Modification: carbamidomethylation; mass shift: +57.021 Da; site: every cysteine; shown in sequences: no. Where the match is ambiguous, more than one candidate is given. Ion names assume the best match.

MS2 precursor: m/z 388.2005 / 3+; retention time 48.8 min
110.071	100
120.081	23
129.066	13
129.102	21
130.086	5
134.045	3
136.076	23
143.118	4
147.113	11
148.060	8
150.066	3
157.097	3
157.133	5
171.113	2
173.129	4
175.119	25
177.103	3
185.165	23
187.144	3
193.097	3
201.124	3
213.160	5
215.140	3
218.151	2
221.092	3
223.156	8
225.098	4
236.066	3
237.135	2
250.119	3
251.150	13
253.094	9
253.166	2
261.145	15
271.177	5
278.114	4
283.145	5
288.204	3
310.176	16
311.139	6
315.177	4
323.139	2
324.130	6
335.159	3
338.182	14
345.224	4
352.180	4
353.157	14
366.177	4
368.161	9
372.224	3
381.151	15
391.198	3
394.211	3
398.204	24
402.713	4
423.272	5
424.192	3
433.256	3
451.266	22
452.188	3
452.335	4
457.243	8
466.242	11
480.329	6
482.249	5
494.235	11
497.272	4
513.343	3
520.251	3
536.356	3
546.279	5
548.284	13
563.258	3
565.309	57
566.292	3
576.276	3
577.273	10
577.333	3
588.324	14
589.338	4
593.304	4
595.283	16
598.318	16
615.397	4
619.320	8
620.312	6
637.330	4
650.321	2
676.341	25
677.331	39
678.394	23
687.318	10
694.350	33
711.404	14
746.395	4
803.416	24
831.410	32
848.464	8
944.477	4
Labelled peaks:
  110.071 Imm-H
  398.204 y3
  451.266 internal HITV
  598.318 y5
  261.145 y2
  381.151 internal GADH
  338.182 internal TVH
  711.404 y6
  129.066 b2
  848.464 y7
  148.060 y1
  324.130 internal ADH
  546.279 y10++
  482.249 y8++
  366.177 internal DHI
  497.272 y4
  452.188 b5
  424.192 a5
Best candidate: AGADHITVHLE [0.99]
Modified residues: none
Molecular formula: C50H79N15O17
Theoretical neutral mass: 1161.5778 Da
Precursor mass error: +1.6 ppm
Neutral mass: 1161.580 Da
Peptide ends: one end was not made by the enzyme

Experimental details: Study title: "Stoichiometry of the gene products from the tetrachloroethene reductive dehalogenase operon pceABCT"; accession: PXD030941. Cleavage enzyme: trypsin. Source instrument: Orbitrap Exploris 480.